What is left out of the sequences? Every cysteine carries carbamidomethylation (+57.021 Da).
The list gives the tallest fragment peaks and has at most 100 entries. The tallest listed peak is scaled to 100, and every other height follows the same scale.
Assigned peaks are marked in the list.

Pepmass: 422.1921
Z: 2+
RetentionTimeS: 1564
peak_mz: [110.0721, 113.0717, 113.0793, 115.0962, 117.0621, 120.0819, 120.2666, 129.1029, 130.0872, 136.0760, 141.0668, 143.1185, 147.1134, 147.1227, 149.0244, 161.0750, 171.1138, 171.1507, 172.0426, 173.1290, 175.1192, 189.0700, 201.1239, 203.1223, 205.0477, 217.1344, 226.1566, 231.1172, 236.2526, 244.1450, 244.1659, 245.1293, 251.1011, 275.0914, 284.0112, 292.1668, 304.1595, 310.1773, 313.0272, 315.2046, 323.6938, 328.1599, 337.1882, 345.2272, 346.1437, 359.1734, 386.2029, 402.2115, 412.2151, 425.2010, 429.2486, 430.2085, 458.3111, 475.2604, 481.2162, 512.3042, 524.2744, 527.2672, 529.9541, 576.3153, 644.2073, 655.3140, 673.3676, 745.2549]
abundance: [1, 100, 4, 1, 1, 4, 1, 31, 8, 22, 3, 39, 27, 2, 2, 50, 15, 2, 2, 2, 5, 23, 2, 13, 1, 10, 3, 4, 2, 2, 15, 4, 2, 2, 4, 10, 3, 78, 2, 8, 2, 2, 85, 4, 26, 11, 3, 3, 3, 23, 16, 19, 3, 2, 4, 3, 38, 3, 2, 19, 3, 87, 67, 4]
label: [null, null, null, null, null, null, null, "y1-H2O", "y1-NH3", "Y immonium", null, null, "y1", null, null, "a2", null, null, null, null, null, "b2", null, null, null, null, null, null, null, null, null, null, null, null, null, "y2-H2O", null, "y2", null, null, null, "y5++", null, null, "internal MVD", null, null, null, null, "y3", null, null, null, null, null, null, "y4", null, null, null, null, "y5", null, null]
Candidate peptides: {"GMMVDYK": "near certain, 98%"}
Mods: none | Calculated mass: 842.3666 Da | Error: +3.6 ppm | Protein match: CLK4-associating serine/arginine rich protein (CLASRP, Q8N2M8) | Organism: Homo sapiens | Precursor neutral mass: 842.370 Da | Residues the ladder does not order: G1-M2

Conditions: The sample was obtained from Homo sapiens. The proteins were cleaved with trypsin. Ion dissociation was performed by HCD.